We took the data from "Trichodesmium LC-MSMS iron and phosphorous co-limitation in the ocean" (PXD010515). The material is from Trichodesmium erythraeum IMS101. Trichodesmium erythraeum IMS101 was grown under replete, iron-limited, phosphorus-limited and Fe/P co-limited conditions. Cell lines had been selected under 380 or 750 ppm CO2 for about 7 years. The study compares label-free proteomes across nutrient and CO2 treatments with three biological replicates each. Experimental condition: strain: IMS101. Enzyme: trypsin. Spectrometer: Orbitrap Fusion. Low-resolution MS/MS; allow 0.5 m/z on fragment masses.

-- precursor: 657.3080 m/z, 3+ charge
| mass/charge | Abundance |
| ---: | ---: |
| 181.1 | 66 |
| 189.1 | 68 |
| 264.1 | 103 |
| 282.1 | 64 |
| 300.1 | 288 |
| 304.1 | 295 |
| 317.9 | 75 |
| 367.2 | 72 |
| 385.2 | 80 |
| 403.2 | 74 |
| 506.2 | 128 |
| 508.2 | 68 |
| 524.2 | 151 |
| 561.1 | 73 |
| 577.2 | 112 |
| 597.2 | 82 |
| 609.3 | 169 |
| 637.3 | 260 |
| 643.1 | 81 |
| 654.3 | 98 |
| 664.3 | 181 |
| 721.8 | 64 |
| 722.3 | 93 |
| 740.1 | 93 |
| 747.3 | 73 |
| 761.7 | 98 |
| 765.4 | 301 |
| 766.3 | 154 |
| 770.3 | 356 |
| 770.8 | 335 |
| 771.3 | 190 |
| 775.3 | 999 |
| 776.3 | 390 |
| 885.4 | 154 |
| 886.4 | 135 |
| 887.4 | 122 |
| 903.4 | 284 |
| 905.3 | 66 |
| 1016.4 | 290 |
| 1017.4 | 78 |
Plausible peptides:
  ESTIPDSSHLQPGTTDER | 0.99
PTMs: none
Chemical formula: C80H128N24O34
Error: -0.2 ppm
Explained intensity: 56%
Organism: Trichodesmium erythraeum
Measured neutral mass: 1968.902 Da
Peak annotations: 189.1 = a2, 300.1 = b3-H2O, 304.1 = y2, 317.9 = b3, 385.2 = y10+++, 403.2 = a4, 577.2 = y10++, 643.1 = b6, 664.3 = y12++, 721.8 = y13++, 770.3 = y14++, 775.3 = y7, 776.3 = y7 M+1, 885.4 = y8-H2O, 903.4 = y8, 1016.4 = y9, 1017.4 = y9 M+1